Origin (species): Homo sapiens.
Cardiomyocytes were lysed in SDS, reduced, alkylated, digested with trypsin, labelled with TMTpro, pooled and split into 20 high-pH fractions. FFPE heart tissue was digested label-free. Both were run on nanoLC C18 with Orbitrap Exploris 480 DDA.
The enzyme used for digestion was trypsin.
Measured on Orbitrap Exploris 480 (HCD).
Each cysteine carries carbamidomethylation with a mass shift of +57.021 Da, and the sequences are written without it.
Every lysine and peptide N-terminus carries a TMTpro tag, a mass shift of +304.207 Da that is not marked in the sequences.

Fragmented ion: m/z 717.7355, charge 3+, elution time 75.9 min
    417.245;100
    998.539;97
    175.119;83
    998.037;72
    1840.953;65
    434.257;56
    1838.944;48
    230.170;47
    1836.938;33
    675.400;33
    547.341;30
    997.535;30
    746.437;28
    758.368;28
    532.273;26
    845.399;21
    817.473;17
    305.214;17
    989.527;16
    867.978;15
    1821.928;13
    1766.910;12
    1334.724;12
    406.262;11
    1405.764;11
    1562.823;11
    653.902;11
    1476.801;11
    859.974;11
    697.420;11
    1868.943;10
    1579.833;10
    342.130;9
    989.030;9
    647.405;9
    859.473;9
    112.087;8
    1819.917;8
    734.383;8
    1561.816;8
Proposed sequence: ELQAAGKSPEDLER 99%
Mods: only the fixed ones | Chemical formula: C80[13C]14H157N21[15N]4O31 | Calculated monoisotopic mass: 2150.1828 Da | Mass error: +0.8 ppm | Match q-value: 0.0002 | Precursor neutral mass: 2150.185 Da | Order not fixed by the main ion series: G6-K7, P9-E10, L12-E13
Peak annotations: 175.119: y1 +R | 417.245: y3 +LE | 532.273: y4 +D | 758.368: y6 +PE | 845.399: y7 +S | 1334.724: y9 +GK | 1405.764: y10 +A | 1476.801: y11 +A | 859.473: y13^2 +LQ | 434.257: b1 +E | 547.341: b2 +L | 675.400: b3 +Q | 746.437: b4 +A | 817.473: b5 +A | 653.902: b7^2 +GK | 697.420: b8^2 +S | 867.978: b11^2 +PED | 406.262: a1 | 647.405: a3 | 342.130: int. PED | 112.087: R-NH3 immonium | 305.214: whole tag | 859.974: y13^2+i